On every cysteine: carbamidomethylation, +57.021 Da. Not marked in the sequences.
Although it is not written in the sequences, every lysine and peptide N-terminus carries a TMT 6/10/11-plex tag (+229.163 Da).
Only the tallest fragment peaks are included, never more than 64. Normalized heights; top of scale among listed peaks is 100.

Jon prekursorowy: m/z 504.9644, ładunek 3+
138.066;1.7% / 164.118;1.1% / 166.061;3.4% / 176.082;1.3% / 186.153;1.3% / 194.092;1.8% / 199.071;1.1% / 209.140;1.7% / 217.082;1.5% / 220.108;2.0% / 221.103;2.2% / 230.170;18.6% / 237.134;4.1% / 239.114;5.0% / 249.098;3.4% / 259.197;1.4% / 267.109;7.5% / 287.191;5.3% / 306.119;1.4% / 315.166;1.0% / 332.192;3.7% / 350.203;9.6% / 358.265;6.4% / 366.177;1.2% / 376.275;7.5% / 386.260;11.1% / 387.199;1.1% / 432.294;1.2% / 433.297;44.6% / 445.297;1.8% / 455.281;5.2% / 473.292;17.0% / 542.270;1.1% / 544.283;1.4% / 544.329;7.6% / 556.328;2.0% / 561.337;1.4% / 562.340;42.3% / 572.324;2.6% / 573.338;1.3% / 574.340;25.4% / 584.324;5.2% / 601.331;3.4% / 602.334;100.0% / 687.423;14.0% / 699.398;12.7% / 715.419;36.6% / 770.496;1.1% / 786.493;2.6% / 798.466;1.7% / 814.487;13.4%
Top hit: GVSEIVHEGK
Probability: 0.99
Molecular formula: C61[13C]8H115N15[15N]2O20; Calculated monoisotopic mass: 1511.8713 Da; Explained intensity: 92%; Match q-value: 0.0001; Organism: Mus musculus; Measured neutral mass: 1511.871 Da
Fragment assignments: y1 = 376.275 | y2 = 433.297 | y3 = 562.340 | y4 = 699.398 | y4++ = 350.203 | y5 = 798.466 | b1 = 287.191 | b2 = 386.260 | b3 = 473.292 | b4 = 602.334 | b5 = 715.419 | b6 = 814.487 | y3-H2O = 544.329 | b3-H2O = 455.281 | b4-H2O = 584.324 | a1 = 259.197 | a2 = 358.265 | a3 = 445.297 | a4 = 574.340 | a5 = 687.423 | a6 = 786.493 | internal SE-H2O = 199.071 | internal VH-CO = 209.140 | internal SE = 217.082 | internal VH = 237.134 | internal HE-CO = 239.114 | internal HE-H2O = 249.098 | internal HE = 267.109 | internal VHE = 366.177 | tag ion = 230.170

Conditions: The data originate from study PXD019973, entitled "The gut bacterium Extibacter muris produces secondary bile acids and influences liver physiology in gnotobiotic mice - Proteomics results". In terms of species, the sample is from Mus musculus. Sample conditions: material: liver. The proteins were cleaved with trypsin. Acquired on Q Exactive HF.